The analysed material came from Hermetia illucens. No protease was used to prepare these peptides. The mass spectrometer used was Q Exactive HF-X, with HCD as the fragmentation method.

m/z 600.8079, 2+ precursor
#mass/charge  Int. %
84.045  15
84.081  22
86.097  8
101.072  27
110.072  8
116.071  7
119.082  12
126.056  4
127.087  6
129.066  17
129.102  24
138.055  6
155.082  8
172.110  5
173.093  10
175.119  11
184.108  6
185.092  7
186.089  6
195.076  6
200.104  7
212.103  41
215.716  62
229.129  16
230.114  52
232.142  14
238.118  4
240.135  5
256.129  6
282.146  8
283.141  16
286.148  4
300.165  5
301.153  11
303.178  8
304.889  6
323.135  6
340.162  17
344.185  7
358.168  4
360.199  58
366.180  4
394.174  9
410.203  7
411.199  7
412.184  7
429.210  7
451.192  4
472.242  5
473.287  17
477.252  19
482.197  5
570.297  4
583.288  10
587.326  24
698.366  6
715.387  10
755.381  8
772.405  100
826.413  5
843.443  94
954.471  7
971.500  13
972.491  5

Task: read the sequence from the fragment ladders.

A precursor at m/z 600.8079 with charge 2+ means a neutral mass of 1199.601 Da.

y series (read from the C-terminus; start 19.018, water plus a proton):
y1 175.119: +156.101 = R
y2 232.142: +57.023 = G
y3 303.178: +71.036 = A
y4 360.199: +57.021 = G
y5 473.287: +113.088 = L/I
y6 587.326: +114.039 = N
y7 715.387: +128.061 = Q
y8 772.405: +57.018 = G
y9 843.443: +71.038 = A
y10 971.500: +128.057 = Q
From the end of the y ladder to the whole peptide (MH+): 229.11 = perhaps Q + T (order unknown)

We read the b series from the N-terminus, starting from a proton (1.007):
b ion 129.066: +128.059 = perhaps Q, or A + G (order unknown)
b ion 230.114: +101.048 = T
b ion 358.168: +128.054 = Q
b ion 429.210: +71.042 = A

The steps fix <gap 128.059>TQAGQNLGAGR, where a mass stands for residues that they leave open. L = Leu or Ile.

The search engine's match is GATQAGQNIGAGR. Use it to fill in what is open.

The gap of 128.059 is GA, calculated 128.059.
Whole peptide: calculated 1199.601 Da, measured 1199.601.

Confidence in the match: 0.99
Fragment matches:
175.119: y1
232.142: y2
303.178: y3
360.199: y4
473.287: y5
587.326: y6
715.387: y7
772.405: y8
843.443: y9
971.500: y10
129.066: b2
230.114: b3
358.168: b4
429.210: b5
286.148: y3-NH3
570.297: y6-NH3
698.366: y7-NH3
755.381: y8-NH3
826.413: y9-NH3
954.471: y10-NH3
212.103: b3-H2O
340.162: b4-H2O
411.199: b5-H2O
412.184: b5-NH3
101.072: a2
155.082: AT-H2O internal
172.110: QA-CO internal
173.093: AT internal
186.089: GQ internal
200.104: QA internal
283.141: ATQ-H2O internal
301.153: ATQ internal
84.045: immonium Q-NH3
86.097: immonium L/I